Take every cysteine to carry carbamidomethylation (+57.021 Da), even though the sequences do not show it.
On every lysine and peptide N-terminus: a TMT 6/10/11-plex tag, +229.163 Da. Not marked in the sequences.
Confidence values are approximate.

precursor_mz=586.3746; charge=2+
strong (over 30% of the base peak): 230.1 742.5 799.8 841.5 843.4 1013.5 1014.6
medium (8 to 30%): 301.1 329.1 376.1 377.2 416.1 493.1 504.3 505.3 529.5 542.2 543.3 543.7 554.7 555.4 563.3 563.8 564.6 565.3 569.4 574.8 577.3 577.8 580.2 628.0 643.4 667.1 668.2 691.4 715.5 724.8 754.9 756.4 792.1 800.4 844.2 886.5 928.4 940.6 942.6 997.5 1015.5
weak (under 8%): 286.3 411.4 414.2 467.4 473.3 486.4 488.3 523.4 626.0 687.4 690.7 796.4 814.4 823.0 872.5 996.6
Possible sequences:
* VSIGGVVVGR, probability 0.99
Error: +5.0 ppm; Intensity explained: 34%; Cleavages seen: 6 of 9; Protein match: Intermembrane phospholipid transport system binding protein MlaD (mlaD, P64605); Residues: 58-67; Protein's organism: Escherichia coli; Residues whose order the peaks leave open: I3-V6
Peak identities: 843.4 is y9 | 742.5 is b6 | 841.5 is b7 | 643.4 is y7 or b5 | 416.1 is b2 | 940.6 is b8 | 577.3 is precursor-H2O^2 | 529.5 is b3 or y5 | 301.1 is a1 | 329.1 is b1 | 997.5 is b9 | 844.2 is y9 13C | 756.4 is y8

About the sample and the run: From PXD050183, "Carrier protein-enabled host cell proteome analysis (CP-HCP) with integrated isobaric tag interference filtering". Taxonomy: Escherichia coli. Experimental condition: strain: DH5-alpha; material: cell lysate digest; medium: LB broth. Enzyme: trypsin. Acquisition details: instrument Orbitrap Fusion, fragmentation CID. MS2 resolution: low (0.5 m/z tolerance).